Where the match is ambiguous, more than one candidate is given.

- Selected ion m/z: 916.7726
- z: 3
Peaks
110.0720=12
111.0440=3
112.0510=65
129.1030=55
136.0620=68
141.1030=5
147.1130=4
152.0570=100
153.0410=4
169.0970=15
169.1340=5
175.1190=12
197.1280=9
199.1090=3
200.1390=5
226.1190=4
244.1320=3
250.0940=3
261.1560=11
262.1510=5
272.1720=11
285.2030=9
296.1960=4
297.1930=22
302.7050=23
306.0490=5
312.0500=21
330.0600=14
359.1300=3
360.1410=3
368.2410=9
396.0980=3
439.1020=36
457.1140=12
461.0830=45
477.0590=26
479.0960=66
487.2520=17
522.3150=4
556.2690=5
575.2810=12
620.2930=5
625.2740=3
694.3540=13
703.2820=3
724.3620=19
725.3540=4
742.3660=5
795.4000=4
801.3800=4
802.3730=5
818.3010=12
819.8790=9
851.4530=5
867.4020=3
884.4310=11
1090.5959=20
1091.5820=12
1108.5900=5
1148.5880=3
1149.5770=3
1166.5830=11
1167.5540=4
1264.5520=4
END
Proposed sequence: RKT(ph)ATPAEEAEPAKPVVAPAS(ph)PENK (50%); alternatively RKTAT(ph)PAEEAEPAKPVVAPAS(ph)PENK (35%)
Localization is not certain.
Source protein: HMG box domain-containing protein (NCU03126, Q7SFW9); Taxon: Neurospora crassa
Fragment assignments (top candidate): y_1-H2O 129.10, y_1 147.11, y_4²⁺ 244.13, y_2 261.16, b_2 285.20, b_3-H3PO4 368.24, y_4 487.25, y_5-H3PO4 556.27, b_5-H2O 620.29, y_13²⁺ 694.35, y_7-H3PO4 724.36, y_8-H3PO4 795.40, y_11-H3PO4 1090.60, b_11-H3PO4 1166.58, b_11 1264.55

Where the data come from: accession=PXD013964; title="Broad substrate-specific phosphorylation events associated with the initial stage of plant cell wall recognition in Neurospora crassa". The material is from Neurospora crassa. Digest: trypsin. Measured on Q Exactive.